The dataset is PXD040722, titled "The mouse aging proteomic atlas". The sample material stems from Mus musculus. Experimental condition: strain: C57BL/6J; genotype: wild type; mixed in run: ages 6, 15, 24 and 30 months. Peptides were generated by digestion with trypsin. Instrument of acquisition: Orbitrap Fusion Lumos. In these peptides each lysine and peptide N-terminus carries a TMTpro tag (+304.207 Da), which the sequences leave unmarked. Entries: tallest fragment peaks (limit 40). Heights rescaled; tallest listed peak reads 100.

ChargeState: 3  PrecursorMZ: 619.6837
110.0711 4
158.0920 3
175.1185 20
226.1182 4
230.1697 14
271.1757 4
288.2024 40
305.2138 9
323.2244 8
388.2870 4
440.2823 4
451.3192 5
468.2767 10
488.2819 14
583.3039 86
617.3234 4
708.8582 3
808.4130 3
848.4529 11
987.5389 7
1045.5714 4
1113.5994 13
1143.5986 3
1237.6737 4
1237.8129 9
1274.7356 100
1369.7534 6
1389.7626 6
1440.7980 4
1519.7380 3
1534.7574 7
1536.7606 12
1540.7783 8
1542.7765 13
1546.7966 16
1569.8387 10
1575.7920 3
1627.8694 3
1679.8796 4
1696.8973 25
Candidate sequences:
* YDPQKEAELR: 0.99
Mods: only the fixed ones
Formula: C70[13C]14H135N17[15N]4O25
Monoisotopic mass: 1856.0289 Da
Precursor error: +0.2 ppm
Bond coverage: 8 of 9
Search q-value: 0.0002
Organism: Mus musculus
Precursor neutral mass: 1856.029 Da
Stretches of unproven order: P3-Q4
Peak annotations: 158.0920 -> y1-NH3+, 175.1185 -> y1+, 226.1182 -> internal PQ, 271.1757 -> y2-NH3+, 288.2024 -> y2+, 305.2138 -> intact tag, 440.2823 -> a1+, 468.2767 -> b1+, 488.2819 -> y4+, 583.3039 -> b2+, 617.3234 -> y5+, 808.4130 -> b4+, 987.5389 -> internal PQKEAE, 1274.7356 -> y8+, 1369.7534 -> b6+, 1389.7626 -> y9+, 1440.7980 -> b7+, 1569.8387 -> b8+